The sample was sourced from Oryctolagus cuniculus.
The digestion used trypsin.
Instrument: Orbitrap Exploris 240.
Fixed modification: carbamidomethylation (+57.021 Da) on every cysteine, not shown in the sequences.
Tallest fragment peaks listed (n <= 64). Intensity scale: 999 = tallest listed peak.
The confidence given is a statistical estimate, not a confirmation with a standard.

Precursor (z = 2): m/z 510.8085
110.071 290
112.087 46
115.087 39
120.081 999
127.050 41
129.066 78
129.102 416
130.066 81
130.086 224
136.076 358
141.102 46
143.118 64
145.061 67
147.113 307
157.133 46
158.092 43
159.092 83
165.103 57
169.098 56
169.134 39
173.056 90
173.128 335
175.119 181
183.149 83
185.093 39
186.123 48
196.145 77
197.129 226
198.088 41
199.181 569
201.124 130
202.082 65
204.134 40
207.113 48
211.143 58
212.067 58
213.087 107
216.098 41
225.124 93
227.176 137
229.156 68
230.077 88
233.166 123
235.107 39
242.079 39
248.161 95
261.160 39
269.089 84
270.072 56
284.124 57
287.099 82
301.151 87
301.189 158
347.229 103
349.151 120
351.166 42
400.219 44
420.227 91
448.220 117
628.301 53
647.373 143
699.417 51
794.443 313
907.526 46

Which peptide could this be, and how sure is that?
LLFSNVVTK 0.99

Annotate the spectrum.
- 120.081: imm F
- 129.102: y1-H2O
- 130.086: y1-NH3
- 147.113: y1
- 199.181: a2
- 227.176: b2
- 248.161: y2
- 301.151: internal SNV
- 347.229: y3
- 349.151: internal FSN
- 400.219: internal SNVV
- 448.220: internal FSNV
- 647.373: y6
- 794.443: y7
- 907.526: y8